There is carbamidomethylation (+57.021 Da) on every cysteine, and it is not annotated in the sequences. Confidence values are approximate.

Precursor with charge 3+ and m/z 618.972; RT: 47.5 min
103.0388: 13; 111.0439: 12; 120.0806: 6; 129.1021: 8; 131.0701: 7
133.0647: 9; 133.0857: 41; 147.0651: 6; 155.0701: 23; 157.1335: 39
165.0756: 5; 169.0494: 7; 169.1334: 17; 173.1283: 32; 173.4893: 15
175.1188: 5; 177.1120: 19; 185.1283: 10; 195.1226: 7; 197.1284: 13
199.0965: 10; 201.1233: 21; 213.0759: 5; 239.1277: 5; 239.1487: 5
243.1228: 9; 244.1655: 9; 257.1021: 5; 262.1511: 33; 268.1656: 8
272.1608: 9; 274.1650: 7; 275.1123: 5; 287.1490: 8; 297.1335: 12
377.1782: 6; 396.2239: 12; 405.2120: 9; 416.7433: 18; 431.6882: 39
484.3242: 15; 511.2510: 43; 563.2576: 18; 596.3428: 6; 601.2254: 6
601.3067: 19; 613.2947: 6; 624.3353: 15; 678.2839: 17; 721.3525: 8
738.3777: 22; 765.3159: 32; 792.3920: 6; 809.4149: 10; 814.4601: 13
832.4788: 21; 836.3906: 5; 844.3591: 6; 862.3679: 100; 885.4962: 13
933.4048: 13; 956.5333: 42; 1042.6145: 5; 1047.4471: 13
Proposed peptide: AIPVAQDLNAPSDWDSR (99%)
PTMs: none
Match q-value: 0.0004
Protein match: Osteopontin (SPP1, P10451)
Protein's organism: Homo sapiens
Measured neutral mass: 1853.894 Da
Order not shown by the fragments: A1-I2, P3-L8
Annotated peaks:
862.3679  y7
511.2510  internal PVAQD
431.6882  y7++
157.1335  a2
262.1511  y2
765.3159  y6
563.2576  y4
678.2839  y5
624.3353  internal PVAQDL
1047.4471  y9
933.4048  y8
396.2239  internal PVAQ
185.1283  b2
268.1656  internal PVA
601.2254  internal PSDWD
613.2947  prec-NH3+++
844.3591  y7-H2O
377.1782  y3
175.1188  y1

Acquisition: The peptides come from proteins digested with trypsin. The instrument was Orbitrap Fusion, and the fragmentation method was HCD.